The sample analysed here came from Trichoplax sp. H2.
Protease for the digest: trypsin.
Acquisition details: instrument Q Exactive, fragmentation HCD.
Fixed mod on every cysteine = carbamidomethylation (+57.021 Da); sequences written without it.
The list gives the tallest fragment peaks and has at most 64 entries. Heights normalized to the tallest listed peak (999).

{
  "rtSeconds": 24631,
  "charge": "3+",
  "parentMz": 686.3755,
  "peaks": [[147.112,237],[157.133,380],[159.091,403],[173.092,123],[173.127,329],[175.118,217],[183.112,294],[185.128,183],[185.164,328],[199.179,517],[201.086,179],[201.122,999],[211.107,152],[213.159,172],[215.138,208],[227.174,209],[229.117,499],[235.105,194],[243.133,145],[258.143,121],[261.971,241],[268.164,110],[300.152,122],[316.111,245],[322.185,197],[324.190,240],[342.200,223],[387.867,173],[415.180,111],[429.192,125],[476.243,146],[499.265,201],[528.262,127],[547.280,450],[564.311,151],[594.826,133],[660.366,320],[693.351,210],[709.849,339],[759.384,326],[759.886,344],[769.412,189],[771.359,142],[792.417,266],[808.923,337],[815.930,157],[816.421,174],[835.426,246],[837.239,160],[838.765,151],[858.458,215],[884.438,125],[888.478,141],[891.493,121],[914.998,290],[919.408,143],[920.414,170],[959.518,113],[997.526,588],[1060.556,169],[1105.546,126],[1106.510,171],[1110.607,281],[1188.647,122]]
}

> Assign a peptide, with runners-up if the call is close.
EVLVDEAIKTAEVIANQSK
Confidence: confident

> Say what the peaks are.
y1 = 147.112; y3-17^2+ = 173.092; a2 = 201.122; b2-18 = 211.107; b2 = 229.117; internal AEV = 300.152; internal DEA = 316.111; b3-18 = 324.190; b3 = 342.200; internal VDEA = 415.180; internal DEAI = 429.192; y4 = 476.243; y5 = 547.280; y11^2+ = 594.826; y6 = 660.366; y15^2+ = 808.923; y16^2+ = 858.458; y8 = 888.478; y17^2+ = 914.998; y9 = 959.518; y10 = 1060.556; y11 = 1188.647

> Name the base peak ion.
The identity of the m/z 201.122 peak is a2: the first 2 residues (EV), charge 1+, minus CO.

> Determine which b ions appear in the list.
b2 and b3.

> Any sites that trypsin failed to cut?
The number of missed sites is 1: after K9.

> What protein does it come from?
Probable enoyl-CoA hydratase, mitochondrial (TRIADDRAFT_52223, B3RM37, Trichoplax adhaerens), residues 230 to 248.